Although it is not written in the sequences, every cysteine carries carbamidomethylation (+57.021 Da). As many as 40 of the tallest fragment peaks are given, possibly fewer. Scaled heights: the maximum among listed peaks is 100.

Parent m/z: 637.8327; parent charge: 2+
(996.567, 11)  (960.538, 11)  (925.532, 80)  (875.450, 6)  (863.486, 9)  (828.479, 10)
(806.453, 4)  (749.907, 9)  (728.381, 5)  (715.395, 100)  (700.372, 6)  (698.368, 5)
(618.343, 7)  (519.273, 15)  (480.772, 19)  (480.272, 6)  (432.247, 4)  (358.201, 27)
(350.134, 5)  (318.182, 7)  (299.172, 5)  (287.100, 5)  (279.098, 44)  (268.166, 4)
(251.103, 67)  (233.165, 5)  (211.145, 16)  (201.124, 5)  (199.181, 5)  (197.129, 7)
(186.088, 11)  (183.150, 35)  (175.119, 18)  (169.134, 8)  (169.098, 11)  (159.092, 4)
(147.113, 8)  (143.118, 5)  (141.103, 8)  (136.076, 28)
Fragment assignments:
175.119 → y1 +R
519.273 → y4 +ALC
618.343 → y5 +V
715.395 → y6 +P
358.201 → y6^2
828.479 → y7 +L
925.532 → y8 +P
996.567 → y9 +A
279.098 → b2 +N(+0.98)Y
350.134 → b3 +A
698.368 → y6-NH3
251.103 → a2
141.103 → internal AP-CO
169.098 → internal AP
169.134 → internal PV-CO
183.150 → internal PL-CO
197.129 → internal PV
211.145 → internal PL
268.166 → internal PVA
136.076 → immonium Y
Candidate sequences:
* N(+0.98)YAPLPVALCR	98%
Modified residues: deamidation on N1
Formula: C57H91N15O16S
Share of listed intensity explained: 78%
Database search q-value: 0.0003
Protein match: Ornithine aminotransferase (101738901, A0A8R2ASW3)
Position in protein: 22-32
Protein's organism: Bombyx mori
Observed mass: 1273.651 Da

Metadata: Derived from Bombyx mori. Cryo-milled whole animals lysed in LDS/DTT, short NuPAGE gel run, in-gel trypsin digestion, C18 StageTips; 50 cm C18 nanoLC, Orbitrap Exploris 480, positive mode, top-20 DDA; MaxQuant LFQ. Experimental condition: material: whole animal; time: pupa, day 3 post-pupation; stage: pupa. Protease: trypsin. Acquisition details: instrument Orbitrap Exploris 480, fragmentation HCD.